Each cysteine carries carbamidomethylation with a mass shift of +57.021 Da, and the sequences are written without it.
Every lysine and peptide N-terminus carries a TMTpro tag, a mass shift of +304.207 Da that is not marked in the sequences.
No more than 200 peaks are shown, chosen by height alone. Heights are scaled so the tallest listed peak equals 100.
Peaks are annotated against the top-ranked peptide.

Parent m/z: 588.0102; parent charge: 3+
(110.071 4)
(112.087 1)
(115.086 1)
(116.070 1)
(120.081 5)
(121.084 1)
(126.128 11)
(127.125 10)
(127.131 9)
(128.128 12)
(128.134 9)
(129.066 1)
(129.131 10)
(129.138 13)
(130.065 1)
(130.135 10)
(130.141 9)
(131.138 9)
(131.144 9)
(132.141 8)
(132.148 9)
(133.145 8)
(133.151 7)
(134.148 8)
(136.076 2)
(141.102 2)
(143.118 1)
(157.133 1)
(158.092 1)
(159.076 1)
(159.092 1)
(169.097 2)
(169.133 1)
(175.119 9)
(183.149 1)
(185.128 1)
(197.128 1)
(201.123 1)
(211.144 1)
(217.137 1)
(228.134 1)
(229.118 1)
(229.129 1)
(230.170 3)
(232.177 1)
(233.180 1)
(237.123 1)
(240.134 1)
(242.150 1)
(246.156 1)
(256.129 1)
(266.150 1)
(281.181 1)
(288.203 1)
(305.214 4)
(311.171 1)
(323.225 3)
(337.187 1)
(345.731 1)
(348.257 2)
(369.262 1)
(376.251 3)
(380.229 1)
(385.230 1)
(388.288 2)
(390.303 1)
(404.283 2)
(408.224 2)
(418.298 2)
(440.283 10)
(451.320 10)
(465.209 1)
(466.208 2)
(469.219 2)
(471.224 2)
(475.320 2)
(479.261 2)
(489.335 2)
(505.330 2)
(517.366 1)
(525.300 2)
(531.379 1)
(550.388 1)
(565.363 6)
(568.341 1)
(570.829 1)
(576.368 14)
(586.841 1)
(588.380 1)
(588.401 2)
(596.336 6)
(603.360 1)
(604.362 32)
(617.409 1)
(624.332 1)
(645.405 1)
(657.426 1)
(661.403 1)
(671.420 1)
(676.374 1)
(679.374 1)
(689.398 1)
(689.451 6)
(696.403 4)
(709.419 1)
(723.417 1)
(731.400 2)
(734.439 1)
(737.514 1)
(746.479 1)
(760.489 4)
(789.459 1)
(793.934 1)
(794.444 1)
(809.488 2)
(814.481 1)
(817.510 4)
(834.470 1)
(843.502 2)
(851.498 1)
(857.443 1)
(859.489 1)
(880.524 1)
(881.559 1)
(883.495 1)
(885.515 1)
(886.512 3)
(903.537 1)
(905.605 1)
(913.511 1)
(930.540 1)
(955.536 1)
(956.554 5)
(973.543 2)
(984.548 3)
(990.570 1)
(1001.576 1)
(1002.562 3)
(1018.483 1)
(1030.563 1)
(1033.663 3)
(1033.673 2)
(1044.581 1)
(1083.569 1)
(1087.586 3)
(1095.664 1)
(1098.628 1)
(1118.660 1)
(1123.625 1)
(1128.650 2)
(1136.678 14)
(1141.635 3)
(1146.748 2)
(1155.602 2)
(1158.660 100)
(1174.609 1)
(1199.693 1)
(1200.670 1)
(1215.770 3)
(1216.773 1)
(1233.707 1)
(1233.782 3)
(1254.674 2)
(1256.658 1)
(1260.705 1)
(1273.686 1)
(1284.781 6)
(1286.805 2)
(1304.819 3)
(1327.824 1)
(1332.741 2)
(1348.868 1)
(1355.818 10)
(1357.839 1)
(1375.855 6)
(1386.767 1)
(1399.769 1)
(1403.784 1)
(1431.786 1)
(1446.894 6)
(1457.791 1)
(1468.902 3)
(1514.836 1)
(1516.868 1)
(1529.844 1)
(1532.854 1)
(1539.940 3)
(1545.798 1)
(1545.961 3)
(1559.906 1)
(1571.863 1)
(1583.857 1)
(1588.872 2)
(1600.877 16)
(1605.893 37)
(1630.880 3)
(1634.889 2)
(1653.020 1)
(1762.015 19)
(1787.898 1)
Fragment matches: no ion series assigned
Suggested sequence: unassigned
Measured neutral mass: 1761.009 Da

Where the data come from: Source organism: Rattus norvegicus. Recorded for this sample: material: hippocampus; time: young adult (8 weeks old at start); tmt mix: ethanol gavage and water gavage rats; fraction: 13. Enzyme used for proteolysis: trypsin. Measured on Q Exactive HF.